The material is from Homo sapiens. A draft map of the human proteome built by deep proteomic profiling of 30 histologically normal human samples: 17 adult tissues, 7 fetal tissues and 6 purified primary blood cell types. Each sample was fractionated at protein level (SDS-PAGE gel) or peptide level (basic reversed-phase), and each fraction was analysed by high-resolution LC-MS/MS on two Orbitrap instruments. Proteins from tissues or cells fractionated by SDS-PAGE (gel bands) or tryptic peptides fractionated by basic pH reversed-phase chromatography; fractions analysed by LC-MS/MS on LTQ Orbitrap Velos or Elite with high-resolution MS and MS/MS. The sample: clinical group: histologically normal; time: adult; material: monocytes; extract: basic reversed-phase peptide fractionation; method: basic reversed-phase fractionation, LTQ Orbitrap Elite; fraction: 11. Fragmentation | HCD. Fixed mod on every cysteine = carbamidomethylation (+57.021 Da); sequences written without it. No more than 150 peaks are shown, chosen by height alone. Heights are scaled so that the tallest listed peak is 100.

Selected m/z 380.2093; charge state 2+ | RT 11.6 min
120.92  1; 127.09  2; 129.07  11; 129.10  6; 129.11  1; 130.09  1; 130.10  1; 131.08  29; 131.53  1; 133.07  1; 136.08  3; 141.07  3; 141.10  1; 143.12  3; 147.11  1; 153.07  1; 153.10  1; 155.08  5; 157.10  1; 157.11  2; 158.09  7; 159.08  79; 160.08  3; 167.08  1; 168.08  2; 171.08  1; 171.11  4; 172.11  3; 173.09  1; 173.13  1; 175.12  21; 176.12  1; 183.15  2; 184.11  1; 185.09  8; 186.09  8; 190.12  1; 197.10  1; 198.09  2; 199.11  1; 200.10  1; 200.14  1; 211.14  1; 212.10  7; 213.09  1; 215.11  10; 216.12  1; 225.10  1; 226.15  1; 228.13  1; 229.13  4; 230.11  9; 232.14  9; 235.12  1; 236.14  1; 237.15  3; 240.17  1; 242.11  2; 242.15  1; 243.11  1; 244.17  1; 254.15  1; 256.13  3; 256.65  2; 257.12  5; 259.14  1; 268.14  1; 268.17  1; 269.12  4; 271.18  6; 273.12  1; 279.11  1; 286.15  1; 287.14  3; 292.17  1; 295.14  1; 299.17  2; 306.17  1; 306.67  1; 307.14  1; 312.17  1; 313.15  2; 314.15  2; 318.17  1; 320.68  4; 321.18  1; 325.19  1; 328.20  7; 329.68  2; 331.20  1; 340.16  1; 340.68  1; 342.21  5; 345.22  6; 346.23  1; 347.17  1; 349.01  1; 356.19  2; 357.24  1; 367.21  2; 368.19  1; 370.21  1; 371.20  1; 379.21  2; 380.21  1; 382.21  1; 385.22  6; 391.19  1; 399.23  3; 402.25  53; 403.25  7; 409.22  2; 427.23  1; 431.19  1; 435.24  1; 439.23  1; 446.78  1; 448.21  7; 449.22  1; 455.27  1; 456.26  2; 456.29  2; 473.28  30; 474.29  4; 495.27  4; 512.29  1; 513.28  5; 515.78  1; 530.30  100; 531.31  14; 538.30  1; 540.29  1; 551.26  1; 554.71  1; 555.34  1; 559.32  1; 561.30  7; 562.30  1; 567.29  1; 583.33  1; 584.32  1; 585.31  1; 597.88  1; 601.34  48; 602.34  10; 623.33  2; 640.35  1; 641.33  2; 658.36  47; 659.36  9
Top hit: TGAGAGLGR (0.99)
Mods: none
Intensity explained: 79%
Cleavages seen: 8 of 8
Source protein: Peroxisomal multifunctional enzyme type 2 (HSD17B4, P51659)
Location: 15-23
Protein's organism: Homo sapiens
Residues the ladder does not order: none
Peak labels: 129.07 [internal-GA], 129.11 [R immonium], 131.08 [a2], 141.07 [b2-18], 143.12 [internal-GL-28], 157.11 [y1-18], 158.09 [y1-17], 159.08 [b2], 160.08 [b2+i], 171.11 [internal-GL], 175.12 [y1], 176.12 [y1+i], 186.09 [internal-GAG], 200.10 [internal-AGA], 212.10 [b3-18], 215.11 [y2-17], 216.12 [y2-17+i], 228.13 [internal-GLG], 230.11 [b3], 232.14 [y2], 237.15 [y5^2], 242.15 [internal-AGL], 257.12 [internal-GAGA], 259.14 [a4], 269.12 [b4-18], 287.14 [b4], 299.17 [internal-GAGL], 328.20 [y3-17], 340.16 [b5-18], 345.22 [y3], 346.23 [y3+i], 371.20 [precursor-18^2], 380.21 [precursor^2], 385.22 [y4-17], 402.25 [y4], 403.25 [y4+i], 456.26 [y5-17], 473.28 [y5], 474.29 [y5+i], 513.28 [y6-17], 530.30 [y6], 531.31 [y6+i], 567.29 [b8-18], 584.32 [y7-17], 601.34 [y7], 602.34 [y7+i], 641.33 [y8-17], 658.36 [y8], 659.36 [y8+i]